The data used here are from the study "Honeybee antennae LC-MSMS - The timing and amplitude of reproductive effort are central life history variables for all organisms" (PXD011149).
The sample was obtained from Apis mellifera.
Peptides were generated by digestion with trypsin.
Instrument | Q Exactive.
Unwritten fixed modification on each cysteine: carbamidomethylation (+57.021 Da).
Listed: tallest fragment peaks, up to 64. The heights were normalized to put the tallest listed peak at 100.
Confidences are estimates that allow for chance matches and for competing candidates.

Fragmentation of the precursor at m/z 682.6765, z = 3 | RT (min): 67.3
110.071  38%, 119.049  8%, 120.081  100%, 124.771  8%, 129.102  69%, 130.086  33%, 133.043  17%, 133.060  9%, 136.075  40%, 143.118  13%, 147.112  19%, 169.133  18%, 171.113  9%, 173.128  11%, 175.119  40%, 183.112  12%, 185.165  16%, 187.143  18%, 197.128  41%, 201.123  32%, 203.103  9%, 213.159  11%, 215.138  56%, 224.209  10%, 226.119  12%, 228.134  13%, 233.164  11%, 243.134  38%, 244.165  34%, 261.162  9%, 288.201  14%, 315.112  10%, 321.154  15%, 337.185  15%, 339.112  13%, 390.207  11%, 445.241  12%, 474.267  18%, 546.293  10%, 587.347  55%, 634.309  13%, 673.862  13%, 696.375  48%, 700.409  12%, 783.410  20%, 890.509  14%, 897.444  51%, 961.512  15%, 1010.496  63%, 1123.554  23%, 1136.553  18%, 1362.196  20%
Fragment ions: y_1 (175.119), y_2 (288.201), y_6 (696.375), y_7 (783.410), y_8 (897.444), y_11^2 (634.309), b_2 (171.113), b_3 (228.134), y_4-NH3 (445.241), a_2 (143.118), internal GPC (315.112), imm(H) (110.071), imm(F) (120.081), imm(C(cam)) (133.043)
Best match: IGGFSIFGPCLNSPHSSIR (confidence 90%)
PTMs: only the fixed ones; Molecular formula: C91H140N26O26S; Theoretical neutral mass: 2045.0153 Da; Explained intensity: 32%; Protein: Hsp70-binding protein 1 (409521, A0A7M7R5W6); Position in protein: 160-178; Protein's organism: Apis mellifera; Neutral mass: 2045.008 Da